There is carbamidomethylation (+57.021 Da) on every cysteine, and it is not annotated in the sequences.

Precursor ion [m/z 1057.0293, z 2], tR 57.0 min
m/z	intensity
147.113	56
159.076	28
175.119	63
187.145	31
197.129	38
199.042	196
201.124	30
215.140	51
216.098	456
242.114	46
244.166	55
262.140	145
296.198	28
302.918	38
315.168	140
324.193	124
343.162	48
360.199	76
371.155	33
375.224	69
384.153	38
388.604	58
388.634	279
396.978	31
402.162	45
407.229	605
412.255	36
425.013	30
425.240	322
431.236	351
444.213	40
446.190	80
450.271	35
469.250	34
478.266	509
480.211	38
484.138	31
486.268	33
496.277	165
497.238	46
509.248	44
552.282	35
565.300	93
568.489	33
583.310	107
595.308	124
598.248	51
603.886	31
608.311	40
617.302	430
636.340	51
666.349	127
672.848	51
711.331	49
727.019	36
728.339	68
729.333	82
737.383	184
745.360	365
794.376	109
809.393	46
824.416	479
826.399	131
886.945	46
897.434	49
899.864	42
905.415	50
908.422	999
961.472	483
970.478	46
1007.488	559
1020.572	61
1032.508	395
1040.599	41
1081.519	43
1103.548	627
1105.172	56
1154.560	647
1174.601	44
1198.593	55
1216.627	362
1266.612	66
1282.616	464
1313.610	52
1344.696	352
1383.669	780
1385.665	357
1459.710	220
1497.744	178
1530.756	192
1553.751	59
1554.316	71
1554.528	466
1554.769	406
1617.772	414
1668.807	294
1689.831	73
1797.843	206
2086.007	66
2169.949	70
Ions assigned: 147.113 [y(1) +K], 262.140 [y(2) +D], 375.224 [y(3) +I], 595.308 [y(5) +GY], 666.349 [y(6) +A], 737.383 [y(7) +A], 824.416 [y(8) +S], 961.472 [y(9) +H], 1032.508 [y(10) +A], 1103.548 [y(11) +A], 552.282 [y(11)²⁺], 1216.627 [y(12) +I], 1344.696 [y(14) +GA], 672.848 [y(14)²⁺], 1459.710 [y(15) +D], 1530.756 [y(16) +A], 1617.772 [y(17) +S], 809.393 [y(17)²⁺], 324.193 [b(3) +(pyro)-QVI], 425.240 [b(4) +T], 496.277 [b(5) +A], 583.310 [b(6) +S], 826.399 [b(9) +ADG], 897.434 [b(10) +A], 407.229 [b(4)-H2O], 478.266 [b(5)-H2O], 565.300 [b(6)-H2O], 636.340 [b(7)-H2O], 296.198 [a(3)]
Best hit: (pyro)-QVITASADGAIAAHSAAGYIDK
Estimated probability: 99%
Modified residues: cyclisation to pyroglutamate on the N-terminus; Chemical formula: C92H145N25O32; Calculated monoisotopic mass: 2112.0487 Da; Matched intensity: 39%; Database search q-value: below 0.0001; Protein: Thioredoxin reductase (trxB, A0A0B7GWQ5); Location: 283-304; Neutral mass: 2112.044 Da
Likely interfering peptide: TNVENGLTQFVYQGEAGQR, charge 2, m/z 1056.02; its peaks: 175.119 [y(1)], 216.098 [b(2)], 315.168 [b(3)], 360.199 [y(3)], 431.236 [y(4)], 617.302 [y(6)], 745.360 [y(7)], 908.422 [y(8)], 1007.488 [y(9)], 1154.560 [y(10)], 1282.616 [y(11)], 1383.669 [y(12)]

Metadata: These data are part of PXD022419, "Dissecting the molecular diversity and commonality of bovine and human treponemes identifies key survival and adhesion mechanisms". Conditions of this sample: organism: Treponema phagedenis; material: cell pellet. Protease for the digest: trypsin. Acquired on Q Exactive.